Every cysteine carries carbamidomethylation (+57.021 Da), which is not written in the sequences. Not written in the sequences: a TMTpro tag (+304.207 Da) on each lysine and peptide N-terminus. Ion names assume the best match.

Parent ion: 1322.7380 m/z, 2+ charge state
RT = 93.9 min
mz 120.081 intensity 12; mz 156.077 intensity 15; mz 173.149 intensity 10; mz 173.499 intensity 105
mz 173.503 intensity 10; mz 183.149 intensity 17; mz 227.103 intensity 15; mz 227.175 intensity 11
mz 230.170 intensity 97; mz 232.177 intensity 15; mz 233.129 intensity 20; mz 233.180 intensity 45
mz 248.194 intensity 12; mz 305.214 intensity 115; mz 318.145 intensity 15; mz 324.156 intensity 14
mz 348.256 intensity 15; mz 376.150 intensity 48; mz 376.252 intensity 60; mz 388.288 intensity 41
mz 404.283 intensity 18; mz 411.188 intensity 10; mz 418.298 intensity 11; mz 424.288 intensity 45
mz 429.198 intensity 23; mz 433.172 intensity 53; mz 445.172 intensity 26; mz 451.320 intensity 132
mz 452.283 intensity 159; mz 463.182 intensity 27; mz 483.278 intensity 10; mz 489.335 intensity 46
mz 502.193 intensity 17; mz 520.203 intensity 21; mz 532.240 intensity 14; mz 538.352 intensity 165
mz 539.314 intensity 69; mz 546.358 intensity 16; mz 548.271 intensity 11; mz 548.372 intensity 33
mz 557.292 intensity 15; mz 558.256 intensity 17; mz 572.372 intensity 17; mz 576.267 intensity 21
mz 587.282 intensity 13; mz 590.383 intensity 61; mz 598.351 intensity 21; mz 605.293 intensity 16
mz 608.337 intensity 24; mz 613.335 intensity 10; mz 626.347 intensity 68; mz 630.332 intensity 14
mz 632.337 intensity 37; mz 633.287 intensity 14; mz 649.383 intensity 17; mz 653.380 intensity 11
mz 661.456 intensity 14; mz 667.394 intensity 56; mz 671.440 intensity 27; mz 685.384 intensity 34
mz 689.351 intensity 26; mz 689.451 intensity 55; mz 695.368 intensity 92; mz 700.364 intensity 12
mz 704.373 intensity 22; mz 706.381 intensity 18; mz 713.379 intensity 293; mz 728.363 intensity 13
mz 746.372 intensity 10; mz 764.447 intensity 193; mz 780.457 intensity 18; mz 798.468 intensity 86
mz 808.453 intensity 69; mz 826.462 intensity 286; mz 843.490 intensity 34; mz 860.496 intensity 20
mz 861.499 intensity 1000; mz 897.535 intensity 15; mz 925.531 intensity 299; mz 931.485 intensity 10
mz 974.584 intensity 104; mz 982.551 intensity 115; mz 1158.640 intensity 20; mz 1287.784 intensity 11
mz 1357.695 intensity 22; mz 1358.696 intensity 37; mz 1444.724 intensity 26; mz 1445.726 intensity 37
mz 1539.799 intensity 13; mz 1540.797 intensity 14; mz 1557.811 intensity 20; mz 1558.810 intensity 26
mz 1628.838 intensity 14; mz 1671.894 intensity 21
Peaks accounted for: 451.320 y1 +K, 538.352 y2 +S, 667.394 y3 +E, 764.447 y4 +P, 861.499 y5 +P, 974.584 y6 +L, 1287.784 y9 +SII, 452.283 b1 +F, 539.314 b2 +S, 626.347 b3 +S, 713.379 b4 +S, 826.462 b5 +I, 925.531 b6 +V, 982.551 b7 +G, 1357.695 b10 +PYD, 1444.724 b11 +S, 1557.811 b12 +I, 649.383 y3-H2O, 843.490 y5-H2O, 608.337 b3-H2O, 695.368 b4-H2O, 808.453 b5-H2O, 1539.799 b12-H2O, 424.288 a1, 598.351 a3, 685.384 a4, 798.468 a5, 897.535 a6, 227.103 internal PE, 227.175 internal II, 318.145 internal GPY, 324.156 internal PPE, 376.150 internal PYD, 411.188 internal PPES, 433.172 internal GPYD, 463.182 internal PYDS, 576.267 internal PYDSI, 689.351 internal PYDSII, 120.081 immonium F, 305.214 tag ion, 1445.726 b11 M+1, 1540.797 b12-H2O M+1, 1558.810 b12 M+1
Call: FSSSIVGPYDSIILPPESK
ID confidence: 99%
Modifications: only the fixed ones
Precursor mass error: -1.6 ppm
Matched intensity: 76%
Cleavages seen: 16 of 18
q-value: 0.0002
Protein's organism: Rattus norvegicus

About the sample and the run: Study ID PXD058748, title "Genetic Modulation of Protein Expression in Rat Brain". The origin of the sample is Rattus norvegicus. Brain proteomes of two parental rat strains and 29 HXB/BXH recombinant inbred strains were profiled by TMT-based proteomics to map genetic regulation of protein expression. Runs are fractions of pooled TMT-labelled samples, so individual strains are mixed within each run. The sample: material: whole brain. Enzyme used for proteolysis: trypsin. Run on Orbitrap Fusion, fragmented with HCD.